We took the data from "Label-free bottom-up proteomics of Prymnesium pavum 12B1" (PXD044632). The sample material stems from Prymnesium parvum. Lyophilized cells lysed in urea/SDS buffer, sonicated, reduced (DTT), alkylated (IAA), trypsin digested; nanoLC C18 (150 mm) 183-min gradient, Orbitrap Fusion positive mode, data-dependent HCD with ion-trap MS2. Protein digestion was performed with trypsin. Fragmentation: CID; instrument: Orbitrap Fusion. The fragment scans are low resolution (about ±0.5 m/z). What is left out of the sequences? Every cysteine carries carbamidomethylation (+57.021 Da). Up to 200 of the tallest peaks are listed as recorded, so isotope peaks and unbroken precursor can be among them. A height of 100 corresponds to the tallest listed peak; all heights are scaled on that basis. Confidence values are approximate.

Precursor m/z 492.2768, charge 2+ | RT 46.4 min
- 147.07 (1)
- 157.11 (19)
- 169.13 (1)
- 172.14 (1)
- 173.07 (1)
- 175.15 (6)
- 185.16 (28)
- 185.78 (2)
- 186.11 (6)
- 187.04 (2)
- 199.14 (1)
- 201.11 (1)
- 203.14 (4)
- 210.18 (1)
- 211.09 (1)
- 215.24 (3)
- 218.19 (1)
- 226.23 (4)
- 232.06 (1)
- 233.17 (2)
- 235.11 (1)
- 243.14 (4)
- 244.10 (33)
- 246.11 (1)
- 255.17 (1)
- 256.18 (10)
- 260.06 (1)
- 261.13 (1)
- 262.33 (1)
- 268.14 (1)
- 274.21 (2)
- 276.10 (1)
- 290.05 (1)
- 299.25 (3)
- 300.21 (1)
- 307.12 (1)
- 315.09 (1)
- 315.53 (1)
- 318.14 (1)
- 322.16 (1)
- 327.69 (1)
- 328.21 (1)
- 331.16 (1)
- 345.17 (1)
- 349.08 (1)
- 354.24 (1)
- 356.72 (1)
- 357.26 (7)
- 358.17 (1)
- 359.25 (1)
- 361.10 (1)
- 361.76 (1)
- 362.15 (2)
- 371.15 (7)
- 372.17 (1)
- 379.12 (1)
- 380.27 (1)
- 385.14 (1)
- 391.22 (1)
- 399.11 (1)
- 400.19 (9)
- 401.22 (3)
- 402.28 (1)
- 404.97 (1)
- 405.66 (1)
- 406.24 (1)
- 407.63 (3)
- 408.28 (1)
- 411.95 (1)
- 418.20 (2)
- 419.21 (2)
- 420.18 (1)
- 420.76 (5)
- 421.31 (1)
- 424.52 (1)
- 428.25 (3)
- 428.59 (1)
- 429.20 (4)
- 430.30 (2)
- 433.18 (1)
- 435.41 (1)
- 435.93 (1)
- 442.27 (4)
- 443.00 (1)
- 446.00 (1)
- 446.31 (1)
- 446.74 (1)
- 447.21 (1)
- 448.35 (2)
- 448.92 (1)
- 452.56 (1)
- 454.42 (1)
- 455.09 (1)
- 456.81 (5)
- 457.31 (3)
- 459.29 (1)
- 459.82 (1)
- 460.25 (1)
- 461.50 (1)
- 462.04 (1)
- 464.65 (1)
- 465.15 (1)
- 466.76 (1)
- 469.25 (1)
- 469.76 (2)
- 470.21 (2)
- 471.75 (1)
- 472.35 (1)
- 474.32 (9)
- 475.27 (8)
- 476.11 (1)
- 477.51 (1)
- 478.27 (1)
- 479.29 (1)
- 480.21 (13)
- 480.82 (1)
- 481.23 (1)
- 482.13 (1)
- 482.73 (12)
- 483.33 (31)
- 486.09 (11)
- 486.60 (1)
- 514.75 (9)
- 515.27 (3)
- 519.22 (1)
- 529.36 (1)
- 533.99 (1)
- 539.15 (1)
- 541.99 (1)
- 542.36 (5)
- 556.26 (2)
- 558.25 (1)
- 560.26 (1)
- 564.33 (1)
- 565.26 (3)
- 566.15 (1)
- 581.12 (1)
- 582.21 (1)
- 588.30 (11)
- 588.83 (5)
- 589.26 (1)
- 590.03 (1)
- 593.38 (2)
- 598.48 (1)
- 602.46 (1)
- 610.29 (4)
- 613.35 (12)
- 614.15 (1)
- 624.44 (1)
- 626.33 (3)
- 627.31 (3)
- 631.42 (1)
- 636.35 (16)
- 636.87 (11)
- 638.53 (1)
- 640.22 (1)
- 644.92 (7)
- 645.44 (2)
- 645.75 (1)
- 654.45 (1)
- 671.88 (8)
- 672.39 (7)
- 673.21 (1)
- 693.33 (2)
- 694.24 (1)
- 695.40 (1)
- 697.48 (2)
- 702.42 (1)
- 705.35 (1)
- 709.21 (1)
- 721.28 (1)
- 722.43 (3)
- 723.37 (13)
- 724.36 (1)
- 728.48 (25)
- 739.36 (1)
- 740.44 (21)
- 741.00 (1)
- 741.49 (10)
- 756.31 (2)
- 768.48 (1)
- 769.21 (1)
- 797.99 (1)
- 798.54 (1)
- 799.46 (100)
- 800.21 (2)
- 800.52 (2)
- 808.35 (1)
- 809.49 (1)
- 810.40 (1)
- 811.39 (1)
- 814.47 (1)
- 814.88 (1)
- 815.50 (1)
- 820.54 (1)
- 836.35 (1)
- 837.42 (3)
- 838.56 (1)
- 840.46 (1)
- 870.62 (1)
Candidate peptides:
1) ALADANALPK | 0.99
Precursor mass error: -5.8 ppm | Bond coverage: 9 of 9 | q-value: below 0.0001 | Source protein: Sperm-associated antigen 6 (AB1Y20_022743, A0AB34JKE8) | Location: 371-380 | Protein's organism: Prymnesium parvum | Observed mass: 982.539 Da
Fragment ions:
157.11,a2
185.16,b2
226.23,y2-H2O
244.10,y2
256.18,b3
357.26,y3
358.17,y3 iso1
371.15,b4
372.17,b4 iso1
400.19,y8 2+
428.25,y4
442.27,b5
456.81,y9 2+
483.33,parent-H2O 2+
542.36,y5
556.26,b6
610.29,b7-NH3
613.35,y6
614.15,y6 iso1
627.31,b7
722.43,b8-H2O
723.37,b8-NH3
724.36,b8-NH3 iso1
728.48,y7
740.44,b8
799.46,y8
837.42,b9
838.56,b9 iso1